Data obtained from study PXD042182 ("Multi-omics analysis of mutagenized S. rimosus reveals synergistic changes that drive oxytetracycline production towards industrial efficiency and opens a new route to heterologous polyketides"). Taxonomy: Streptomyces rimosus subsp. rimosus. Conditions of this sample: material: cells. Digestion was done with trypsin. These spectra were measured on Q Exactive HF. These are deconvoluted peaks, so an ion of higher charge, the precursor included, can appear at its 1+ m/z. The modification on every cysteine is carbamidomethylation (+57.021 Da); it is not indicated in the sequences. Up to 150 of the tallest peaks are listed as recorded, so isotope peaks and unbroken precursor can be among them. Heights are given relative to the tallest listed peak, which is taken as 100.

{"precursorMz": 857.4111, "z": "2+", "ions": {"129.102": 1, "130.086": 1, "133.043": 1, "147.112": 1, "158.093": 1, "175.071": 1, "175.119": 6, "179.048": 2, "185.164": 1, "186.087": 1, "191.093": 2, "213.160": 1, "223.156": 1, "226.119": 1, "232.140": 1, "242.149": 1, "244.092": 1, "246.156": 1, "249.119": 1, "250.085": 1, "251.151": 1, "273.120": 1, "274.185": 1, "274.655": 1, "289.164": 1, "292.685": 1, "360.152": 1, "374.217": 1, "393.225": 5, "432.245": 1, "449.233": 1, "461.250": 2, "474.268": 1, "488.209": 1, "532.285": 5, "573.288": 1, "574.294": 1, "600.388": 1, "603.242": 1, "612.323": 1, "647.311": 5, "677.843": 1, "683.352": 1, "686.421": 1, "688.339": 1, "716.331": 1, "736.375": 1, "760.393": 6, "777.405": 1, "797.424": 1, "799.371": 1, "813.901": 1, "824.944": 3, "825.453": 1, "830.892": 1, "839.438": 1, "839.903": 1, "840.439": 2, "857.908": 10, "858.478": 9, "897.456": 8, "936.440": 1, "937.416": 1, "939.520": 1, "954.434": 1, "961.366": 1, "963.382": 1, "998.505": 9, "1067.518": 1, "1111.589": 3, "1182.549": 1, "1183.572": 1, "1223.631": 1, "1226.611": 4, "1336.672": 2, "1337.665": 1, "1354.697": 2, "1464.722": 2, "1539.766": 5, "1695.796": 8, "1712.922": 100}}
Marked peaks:
175.119 → y1
246.156 → y2
374.217 → y4
461.250 → y5
532.285 → y6
647.311 → y7
760.393 → y8
897.456 → y9
449.233 → y9++
998.505 → y10
1111.589 → y11
1226.611 → y12
1354.697 → y13
677.843 → y13++
1539.766 → y15
813.901 → y16++
175.071 → b2
360.152 → b4
488.209 → b5
603.242 → b6
716.331 → b7
954.434 → b9
1067.518 → b10
1182.549 → b11
158.093 → y1-NH3
1336.672 → y13-H2O
1464.722 → y14-H2O
799.371 → b8-H2O
937.416 → b9-NH3
273.120 → internal SGQ
1337.665 → y13-H2O 13C
Shortlist:
* SSGQQDLTHLDASGAAR [near certain, 99%]
Modified residues: none | Intensity explained: 30% | Backbone bonds with an ion: 14 of 16 | Precursor neutral mass: 1712.808 Da